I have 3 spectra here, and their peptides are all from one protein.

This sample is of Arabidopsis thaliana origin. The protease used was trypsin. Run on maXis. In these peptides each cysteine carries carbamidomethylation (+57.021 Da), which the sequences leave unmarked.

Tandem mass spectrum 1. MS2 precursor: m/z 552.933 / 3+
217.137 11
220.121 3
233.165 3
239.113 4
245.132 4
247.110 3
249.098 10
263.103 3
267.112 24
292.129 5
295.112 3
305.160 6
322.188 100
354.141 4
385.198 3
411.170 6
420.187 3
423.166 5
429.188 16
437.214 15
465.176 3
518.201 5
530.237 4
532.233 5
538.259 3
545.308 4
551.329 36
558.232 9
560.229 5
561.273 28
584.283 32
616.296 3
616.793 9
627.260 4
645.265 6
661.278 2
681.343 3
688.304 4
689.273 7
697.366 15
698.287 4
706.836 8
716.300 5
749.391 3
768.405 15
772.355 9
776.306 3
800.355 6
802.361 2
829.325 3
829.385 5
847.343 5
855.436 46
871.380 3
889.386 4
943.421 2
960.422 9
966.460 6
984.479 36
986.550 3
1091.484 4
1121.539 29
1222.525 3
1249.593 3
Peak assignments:
322.188 y2+
437.214 y3+
584.283 y4+
697.366 y5+
768.405 y6+
855.436 y7+
984.479 y8+
1121.539 y9+
561.273 y9++
1249.593 y10+
706.836 y11++
772.355 y12++
245.132 b2+
802.361 b6+
889.386 b7+
960.422 b8+
305.160 y2-NH3+
420.187 y3-NH3+
966.460 y8-H2O+
616.296 y10-H2O++
616.793 y10-NH3++
871.380 b7-H2O+
217.137 a2+
263.103 FD internal
292.129 YQ internal
295.112 MY internal
354.141 HES internal
429.188 YQH internal
558.232 YQHE internal
560.229 MYQH internal
Candidate peptides:
- LMYQHESALFDFR [0.99]

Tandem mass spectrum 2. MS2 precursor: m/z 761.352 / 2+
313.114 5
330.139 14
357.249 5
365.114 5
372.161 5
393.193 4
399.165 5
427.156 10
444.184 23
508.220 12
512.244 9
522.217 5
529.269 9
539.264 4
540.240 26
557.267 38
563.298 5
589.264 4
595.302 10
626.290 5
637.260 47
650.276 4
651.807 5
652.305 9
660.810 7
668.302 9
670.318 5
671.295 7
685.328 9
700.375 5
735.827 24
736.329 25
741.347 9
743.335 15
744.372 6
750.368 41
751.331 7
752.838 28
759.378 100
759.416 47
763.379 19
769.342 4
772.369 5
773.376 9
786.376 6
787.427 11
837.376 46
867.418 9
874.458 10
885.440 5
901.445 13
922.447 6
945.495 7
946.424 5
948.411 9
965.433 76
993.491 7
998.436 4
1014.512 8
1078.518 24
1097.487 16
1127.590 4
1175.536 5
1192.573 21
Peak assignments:
393.193 y3+
508.220 y4+
637.260 y5+
736.329 y6+
837.376 y7+
965.433 y8+
1078.518 y9+
1192.573 y10+
660.810 y11++
330.139 b3+
444.184 b4+
557.267 b5+
685.328 b6+
786.376 b7+
885.440 b8+
773.376 y7-CH4SO+
948.411 y8-NH3+
1175.536 y10-NH3+
651.807 y11-H2O++
652.305 y11-NH3++
313.114 b3-NH3+
427.156 b4-NH3+
539.264 b5-H2O+
540.240 b5-NH3+
668.302 b6-NH3+
769.342 b7-NH3+
867.418 b8-H2O+
529.269 a5+
752.838 precursor-NH3++
Candidate peptides:
- SNQNIQTVEDM[+15.9949]AR [0.99]

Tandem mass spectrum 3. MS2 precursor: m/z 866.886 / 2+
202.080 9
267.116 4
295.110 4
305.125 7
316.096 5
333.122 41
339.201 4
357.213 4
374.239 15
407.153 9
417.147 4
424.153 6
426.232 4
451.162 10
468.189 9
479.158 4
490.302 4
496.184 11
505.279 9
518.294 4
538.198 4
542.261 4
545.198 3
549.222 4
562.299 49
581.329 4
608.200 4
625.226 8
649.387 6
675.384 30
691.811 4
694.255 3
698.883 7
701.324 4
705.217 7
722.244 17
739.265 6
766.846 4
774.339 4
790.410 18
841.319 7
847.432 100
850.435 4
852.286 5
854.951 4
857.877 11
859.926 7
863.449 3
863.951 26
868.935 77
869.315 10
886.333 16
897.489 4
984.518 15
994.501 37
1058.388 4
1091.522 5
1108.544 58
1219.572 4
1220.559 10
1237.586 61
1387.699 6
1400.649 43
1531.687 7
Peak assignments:
374.239 y3+
505.279 y4+
562.299 y5+
675.384 y6+
790.410 y7+
847.432 y8+
994.501 y9+
1108.544 y10+
1237.586 y11+
1400.649 y12+
1531.687 y13+
202.080 b2+
333.122 b3+
496.184 b4+
625.226 b5+
739.265 b6+
886.333 b7+
1058.388 b9+
357.213 y3-NH3+
1091.522 y10-NH3+
1219.572 y11-H2O+
1220.559 y11-NH3+
316.096 b3-NH3+
479.158 b4-NH3+
608.200 b5-NH3+
722.244 b6-NH3+
869.315 b7-NH3+
305.125 a3+
468.189 a4+
857.877 precursor-H2O++
267.116 MY-CO internal
295.110 MY internal
407.153 YEN internal
424.153 MYE internal
538.198 NMYE internal
Candidate peptides:
- SNMYENFGDIGMNIK [0.99]

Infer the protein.
Vacuolar protein sorting-associated protein 45 homolog (VPS45, O49048).

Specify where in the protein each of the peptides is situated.
LMYQHESALFDFR (202-214), SNMYENFGDIGMNIK (284-298), SNQNIQTVEDMAR (310-322).

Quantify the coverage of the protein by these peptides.
41 of the 569 residues, or 7%.